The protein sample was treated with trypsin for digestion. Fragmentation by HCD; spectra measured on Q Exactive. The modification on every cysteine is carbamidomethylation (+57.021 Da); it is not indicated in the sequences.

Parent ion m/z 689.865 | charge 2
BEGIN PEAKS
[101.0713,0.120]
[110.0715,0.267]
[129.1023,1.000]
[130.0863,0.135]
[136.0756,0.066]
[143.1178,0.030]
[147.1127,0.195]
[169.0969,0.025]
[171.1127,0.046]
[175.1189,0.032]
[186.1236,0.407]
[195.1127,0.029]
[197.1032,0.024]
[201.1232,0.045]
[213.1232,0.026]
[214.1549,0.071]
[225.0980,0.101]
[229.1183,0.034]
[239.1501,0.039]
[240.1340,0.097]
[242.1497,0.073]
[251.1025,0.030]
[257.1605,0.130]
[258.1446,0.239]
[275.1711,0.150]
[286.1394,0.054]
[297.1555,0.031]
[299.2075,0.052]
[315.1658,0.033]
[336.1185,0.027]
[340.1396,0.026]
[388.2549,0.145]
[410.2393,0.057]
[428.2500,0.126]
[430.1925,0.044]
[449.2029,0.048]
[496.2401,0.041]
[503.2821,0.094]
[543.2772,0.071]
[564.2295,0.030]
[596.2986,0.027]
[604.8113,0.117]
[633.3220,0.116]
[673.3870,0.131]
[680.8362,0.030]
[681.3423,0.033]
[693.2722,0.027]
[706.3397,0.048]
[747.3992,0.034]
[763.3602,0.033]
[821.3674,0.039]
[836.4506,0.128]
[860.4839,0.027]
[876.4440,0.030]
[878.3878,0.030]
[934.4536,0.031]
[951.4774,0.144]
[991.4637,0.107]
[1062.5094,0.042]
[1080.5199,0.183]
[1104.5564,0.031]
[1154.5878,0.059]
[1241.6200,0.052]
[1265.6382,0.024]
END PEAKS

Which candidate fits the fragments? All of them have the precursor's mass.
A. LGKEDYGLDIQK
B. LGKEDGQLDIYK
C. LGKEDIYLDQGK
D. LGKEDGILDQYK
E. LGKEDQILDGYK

The answer is LGKEDYGLDIQK, option A.

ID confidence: 99%
Peak identities: 101.0713 = Q immonium, 129.1023 = y1-H2O, 130.0863 = y1-NH3, 136.0756 = Y immonium, 143.1178 = a2, 147.1127 = y1, 171.1127 = b2, 186.1236 = internal GK, 201.1232 = internal LD-CO, 214.1549 = internal IQ-CO, 229.1183 = internal LD, 242.1497 = internal IQ, 257.1605 = y2-H2O, 258.1446 = y2-NH3, 275.1711 = y2, 286.1394 = internal GLD, 297.1555 = internal GKE-H2O, 299.2075 = b3, 315.1658 = internal GKE, 336.1185 = internal DYG, 388.2549 = y3, 410.2393 = b4-H2O, 428.2500 = b4, 430.1925 = internal GKED, 449.2029 = internal DYGL, 496.2401 = b9++, 503.2821 = y4, 543.2772 = b5, 596.2986 = y10-NH3++, 604.8113 = y10++, 633.3220 = y11++, 673.3870 = y6, 706.3397 = b6, 763.3602 = b7, 836.4506 = y7, 876.4440 = b8, 934.4536 = y8-NH3, 951.4774 = y8, 991.4637 = b9, 1062.5094 = y9-H2O, 1080.5199 = y9, 1104.5564 = b10, 1265.6382 = y11